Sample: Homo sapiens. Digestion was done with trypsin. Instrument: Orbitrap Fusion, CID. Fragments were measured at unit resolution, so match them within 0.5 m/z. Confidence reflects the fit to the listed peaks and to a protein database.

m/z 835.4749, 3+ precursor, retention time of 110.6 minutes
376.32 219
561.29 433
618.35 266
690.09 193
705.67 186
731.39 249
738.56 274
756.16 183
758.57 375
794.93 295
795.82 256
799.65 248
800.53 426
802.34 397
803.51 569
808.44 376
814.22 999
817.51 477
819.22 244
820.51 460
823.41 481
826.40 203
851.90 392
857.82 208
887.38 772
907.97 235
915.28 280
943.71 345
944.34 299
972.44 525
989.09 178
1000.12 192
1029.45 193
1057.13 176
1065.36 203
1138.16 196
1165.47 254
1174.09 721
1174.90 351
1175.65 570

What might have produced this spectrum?
[+229.1629]-SEDEGIEK[+229.1629]ENLAILEK[+229.1629]
Estimated confidence: firm, 99%

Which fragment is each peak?
mz,ion
376.32,y1
618.35,y3
731.39,y4
802.34,y5
915.28,y6
1029.45,y7
758.57,y9^2
823.41,y10^2
907.97,y12^2
972.44,y13^2
561.29,b3
690.09,b4
738.56,b9^2
851.90,b11^2
887.38,b12^2
943.71,b13^2
1065.36,b15^2

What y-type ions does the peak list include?
y1, y3, y4, y5, y6, y7, y9, y10, y12 and y13.

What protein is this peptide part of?
Ubiquitin-conjugating enzyme E2 Q2 (UBE2Q2, Q8WVN8), residues 170 to 185.

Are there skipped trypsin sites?
n = 1; after K8.